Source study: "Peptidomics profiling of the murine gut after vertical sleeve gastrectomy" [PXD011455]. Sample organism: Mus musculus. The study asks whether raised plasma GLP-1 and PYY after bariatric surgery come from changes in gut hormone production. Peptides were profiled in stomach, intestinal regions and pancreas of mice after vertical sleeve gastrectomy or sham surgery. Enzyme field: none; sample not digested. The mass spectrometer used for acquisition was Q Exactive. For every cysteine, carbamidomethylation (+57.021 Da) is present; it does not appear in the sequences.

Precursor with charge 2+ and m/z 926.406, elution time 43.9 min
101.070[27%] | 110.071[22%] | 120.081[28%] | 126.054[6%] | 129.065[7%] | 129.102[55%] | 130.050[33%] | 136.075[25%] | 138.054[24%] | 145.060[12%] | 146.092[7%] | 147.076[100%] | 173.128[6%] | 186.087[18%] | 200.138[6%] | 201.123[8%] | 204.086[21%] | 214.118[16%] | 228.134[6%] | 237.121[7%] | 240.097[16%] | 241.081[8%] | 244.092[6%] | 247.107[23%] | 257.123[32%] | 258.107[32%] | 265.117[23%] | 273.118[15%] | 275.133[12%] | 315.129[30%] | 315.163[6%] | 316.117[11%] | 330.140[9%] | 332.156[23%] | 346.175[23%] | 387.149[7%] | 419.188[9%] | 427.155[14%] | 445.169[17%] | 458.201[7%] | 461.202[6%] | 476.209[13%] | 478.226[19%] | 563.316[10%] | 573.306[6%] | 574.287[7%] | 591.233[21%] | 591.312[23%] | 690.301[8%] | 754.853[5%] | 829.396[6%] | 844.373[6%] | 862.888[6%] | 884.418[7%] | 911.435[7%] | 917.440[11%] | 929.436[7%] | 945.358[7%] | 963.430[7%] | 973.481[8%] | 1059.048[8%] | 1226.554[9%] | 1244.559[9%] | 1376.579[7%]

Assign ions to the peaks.
147.076: y1+, 275.133: y2+, 332.156: y3+, 419.188: y4+, 476.209: y5+, 591.233: y6+, 690.301: y7+, 265.117: b2+, 478.226: b4+, 591.312: b5+, 129.065: y1-H2O+, 130.050: y1-NH3+, 257.123: y2-H2O+, 258.107: y2-NH3+, 315.129: y3-NH3+, 458.201: y5-H2O+, 247.107: b2-H2O+, 346.175: b3-H2O+, 461.202: b4-NH3+, 573.306: b5-H2O+, 574.287: b5-NH3+, 1244.559: b12-NH3+, 237.121: a2+, 563.316: a5+, 145.060: internal-GS, 173.128: internal-TV-CO, 186.087: internal-GQ, 200.138: internal-NI-CO, 201.123: internal-TV, 214.118: internal-VN, 228.134: internal-NI, 273.118: internal-SGQ, 315.163: internal-TVN, 330.140: internal-GSGQ, 101.070: Imm-Q, 136.075: Imm-Y

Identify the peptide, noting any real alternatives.
YTVNINGNDGNVDGSGQQ
Probability correct: 99%

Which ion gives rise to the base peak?
The peak at m/z 147.076 is assigned to y1+, which represents the last residue (Q), charge 1+.

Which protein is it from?
Gastrokine-1 (Gkn1, Q9CR36), residues 21 to 38.

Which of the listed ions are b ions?
b2, b4 and b5.

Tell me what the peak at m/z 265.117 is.
Assignment for m/z 265.117: b2+, i.e. the first 2 residues (YT), charge 1+.